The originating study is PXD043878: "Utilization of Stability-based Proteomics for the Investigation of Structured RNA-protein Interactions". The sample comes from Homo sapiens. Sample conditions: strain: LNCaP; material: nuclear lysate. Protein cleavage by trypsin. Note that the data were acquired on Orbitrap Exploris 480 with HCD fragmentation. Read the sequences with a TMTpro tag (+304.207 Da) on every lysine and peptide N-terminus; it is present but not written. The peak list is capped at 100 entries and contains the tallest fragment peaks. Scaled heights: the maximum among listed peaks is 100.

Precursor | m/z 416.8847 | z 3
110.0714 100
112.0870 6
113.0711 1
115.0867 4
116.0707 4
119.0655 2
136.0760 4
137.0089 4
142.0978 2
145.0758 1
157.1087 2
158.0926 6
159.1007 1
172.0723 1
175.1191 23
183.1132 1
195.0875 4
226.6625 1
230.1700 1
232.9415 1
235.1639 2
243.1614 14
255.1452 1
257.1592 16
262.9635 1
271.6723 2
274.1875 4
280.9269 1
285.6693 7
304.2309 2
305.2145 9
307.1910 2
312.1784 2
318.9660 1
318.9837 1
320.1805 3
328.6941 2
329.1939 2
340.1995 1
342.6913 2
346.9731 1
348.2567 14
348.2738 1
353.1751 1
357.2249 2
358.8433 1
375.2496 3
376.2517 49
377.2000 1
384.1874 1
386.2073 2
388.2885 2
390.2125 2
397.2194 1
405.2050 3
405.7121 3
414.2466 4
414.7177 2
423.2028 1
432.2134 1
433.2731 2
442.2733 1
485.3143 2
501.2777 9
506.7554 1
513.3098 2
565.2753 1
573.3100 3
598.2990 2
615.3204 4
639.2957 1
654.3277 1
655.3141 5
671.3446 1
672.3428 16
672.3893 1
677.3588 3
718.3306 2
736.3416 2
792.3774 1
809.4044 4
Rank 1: AHGNSGM[Oxidation]VR - 99%
Modifications: oxidation on M7; Theoretical neutral mass: 1247.6365 Da; Error: -3.4 ppm; Explained intensity: 73%; Bonds covered: 8 of 8; Organism: Homo sapiens; Neutral mass: 1247.632 Da; Order taken from the database: none
Fragment annotation:
immonium H: 110.0714
immonium R-NH3: 112.0870
y1-H2O+: 157.1087
y1-NH3+: 158.0926
int(GN): 172.0723
y1+: 175.1191
int(HG): 195.0875
b2++: 257.1592
y2+: 274.1875
b3++: 285.6693
tag ion: 305.2145
b4++: 342.6913
a1+: 348.2567
y3-CH4SO+: 357.2249
b1+: 376.2517
b5-H2O++: 377.2000
b5++: 386.2073
b6-H2O++: 405.7121
y4-CH4SO+: 414.2466
b6++: 414.7177
a2+: 485.3143
y5-CH4SO+: 501.2777
b2+: 513.3098
y5+: 565.2753
y6-CH4SO+: 615.3204
y7-CH4SO+: 672.3428
y7-H2O+: 718.3306
y7+: 736.3416
y8-CH4SO+: 809.4044